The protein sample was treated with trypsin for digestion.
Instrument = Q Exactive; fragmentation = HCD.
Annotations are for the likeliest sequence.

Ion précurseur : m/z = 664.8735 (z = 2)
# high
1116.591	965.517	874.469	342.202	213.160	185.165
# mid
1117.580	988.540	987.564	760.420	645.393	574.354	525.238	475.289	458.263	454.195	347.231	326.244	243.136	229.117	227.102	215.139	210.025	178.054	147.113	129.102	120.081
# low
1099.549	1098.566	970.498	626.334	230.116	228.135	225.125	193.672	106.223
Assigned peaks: 147.113 -> y(1), 347.231 -> y(3), 475.289 -> y(4), 574.354 -> y(5), 645.393 -> y(6), 760.420 -> y(7), 874.469 -> y(8), 1116.591 -> y(10), 213.160 -> b(2), 342.202 -> b(3), 129.102 -> y(1)-H2O, 458.263 -> y(4)-NH3, 1098.566 -> y(10)-H2O, 185.165 -> a(2), 215.139 -> int(EL-CO), 225.125 -> int(EL-H2O), 228.135 -> int(LN), 229.117 -> int(VE), 243.136 -> int(EL)
Peptide call: IVELNDAVQTVK (0.99)
Formula: C58H101N15O20 | Explained intensity: 70% | Bond coverage: 9 of 11 | Measured neutral mass: 1327.732 Da | Order taken from the database: I1-V2, T10-V11